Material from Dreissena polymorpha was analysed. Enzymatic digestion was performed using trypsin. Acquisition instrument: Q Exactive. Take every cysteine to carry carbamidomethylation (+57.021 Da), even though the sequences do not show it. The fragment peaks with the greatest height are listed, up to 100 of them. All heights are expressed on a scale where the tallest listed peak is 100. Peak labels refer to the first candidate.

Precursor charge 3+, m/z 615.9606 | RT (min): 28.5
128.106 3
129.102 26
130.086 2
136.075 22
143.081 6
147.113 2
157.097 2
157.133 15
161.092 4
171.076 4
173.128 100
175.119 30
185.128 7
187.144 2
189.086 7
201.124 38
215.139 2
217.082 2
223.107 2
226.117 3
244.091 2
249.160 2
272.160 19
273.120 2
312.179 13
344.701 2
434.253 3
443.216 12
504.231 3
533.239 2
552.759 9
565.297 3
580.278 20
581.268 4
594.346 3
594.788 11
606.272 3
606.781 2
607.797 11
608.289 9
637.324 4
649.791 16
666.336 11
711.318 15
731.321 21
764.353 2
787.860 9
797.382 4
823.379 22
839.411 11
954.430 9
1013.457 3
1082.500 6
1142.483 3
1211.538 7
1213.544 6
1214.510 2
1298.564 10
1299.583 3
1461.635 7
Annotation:
y1: 175.119
y2: 312.179
y3: 443.216
y4: 580.278
y5: 711.318
y6: 839.411
y7: 954.430
y8: 1082.500
y9: 1211.538
y9(2+): 606.272
y10: 1298.564
y10(2+): 649.791
y11: 1461.635
y11(2+): 731.321
y12(2+): 787.860
y13(2+): 823.379
b2: 201.124
b3: 272.160
y8-NH3(2+): 533.239
a2: 173.128
internal-AI-CO: 157.133
internal-AI: 185.128
internal-SE-CO: 189.086
internal-SE: 217.082
internal-QD: 244.091
imm(Y): 136.075
Candidate sequences:
* TVAIYSEQDKMHMHR - 99%
Chemical formula: C78H124N24O24S2; Monoisotopic mass: 1844.8662 Da; Intensity explained: 72%; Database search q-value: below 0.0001; Observed mass: 1844.860 Da; Residues the ladder does not order: T1-V2